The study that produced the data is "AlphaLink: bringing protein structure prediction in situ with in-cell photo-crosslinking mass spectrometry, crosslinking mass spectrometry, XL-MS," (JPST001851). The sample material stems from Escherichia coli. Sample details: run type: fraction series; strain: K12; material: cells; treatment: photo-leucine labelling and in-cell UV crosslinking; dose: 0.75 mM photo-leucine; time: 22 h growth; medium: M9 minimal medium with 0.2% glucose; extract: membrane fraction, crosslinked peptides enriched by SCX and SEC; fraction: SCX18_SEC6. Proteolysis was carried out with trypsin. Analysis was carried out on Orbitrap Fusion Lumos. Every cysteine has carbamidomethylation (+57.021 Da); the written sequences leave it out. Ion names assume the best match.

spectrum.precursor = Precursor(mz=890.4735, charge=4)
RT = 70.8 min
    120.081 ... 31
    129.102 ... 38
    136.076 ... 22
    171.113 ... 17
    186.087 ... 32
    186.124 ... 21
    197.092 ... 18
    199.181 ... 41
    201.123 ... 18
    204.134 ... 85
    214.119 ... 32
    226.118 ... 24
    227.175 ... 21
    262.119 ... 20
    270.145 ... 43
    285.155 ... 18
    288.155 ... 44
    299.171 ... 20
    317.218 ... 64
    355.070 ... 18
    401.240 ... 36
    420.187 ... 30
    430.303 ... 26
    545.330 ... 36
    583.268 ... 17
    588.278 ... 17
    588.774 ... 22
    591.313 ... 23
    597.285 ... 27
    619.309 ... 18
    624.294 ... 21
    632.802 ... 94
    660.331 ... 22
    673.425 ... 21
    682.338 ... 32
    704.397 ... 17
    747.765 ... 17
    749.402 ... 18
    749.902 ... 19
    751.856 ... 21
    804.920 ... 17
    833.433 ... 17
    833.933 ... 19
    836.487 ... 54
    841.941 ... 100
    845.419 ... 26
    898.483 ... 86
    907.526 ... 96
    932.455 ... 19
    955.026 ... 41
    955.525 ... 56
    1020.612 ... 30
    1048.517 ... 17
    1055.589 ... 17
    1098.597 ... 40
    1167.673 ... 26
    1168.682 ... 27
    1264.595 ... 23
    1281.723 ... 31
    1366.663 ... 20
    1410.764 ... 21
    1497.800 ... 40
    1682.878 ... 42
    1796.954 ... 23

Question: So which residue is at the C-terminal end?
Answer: K (lysine).

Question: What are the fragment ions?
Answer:
  204.134 y2+
  317.218 y3+
  430.303 y4+
  545.330 y5+
  673.425 y6+
  836.487 y7+
  907.526 y8+
  1020.612 y9+
  1167.673 y10+
  1281.723 y11+
  1410.764 y12+
  1497.800 y13+
  749.402 y13++
  1682.878 y15+
  841.941 y15++
  898.483 y16++
  955.026 y17++
  1098.597 y20++
  214.119 b2+
  845.419 b8+
  932.455 b9+
  597.285 b11++
  1264.595 b12+
  632.802 b12++
  682.338 b13++
  129.102 y1-H2O+
  804.920 y14-NH3++
  833.433 y15-NH3++
  197.092 b2-NH3+
  588.278 b11-H2O++
  588.774 b11-NH3++
  624.294 b12-NH3++
  186.124 a2+
  171.113 int. AV
  186.087 int. NA
  199.181 int. LI-CO
  201.123 int. SL
  227.175 int. LI
  262.119 int. FN
  270.145 int. SSL-H2O
  285.155 int. NAV
  288.155 int. SSL
  299.171 int. LGQ
  401.240 int. SSLI
  420.187 int. SFNA
  120.081 imm. F
  136.076 imm. Y
  749.902 y13++ isotope
  833.933 y15-NH3++ isotope
  955.525 y17++ isotope
  1168.682 y10+ isotope

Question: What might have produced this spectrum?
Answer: VNGM[Oxidation]GKLESFNAVSSLILGQSENFIAYKDILGK (high, 99%)

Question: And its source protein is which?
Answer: Nucleoside permease NupC (nupC, P0AFF2), residues 128 to 160.

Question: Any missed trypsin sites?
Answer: Missed sites: 2, after K6 and K28.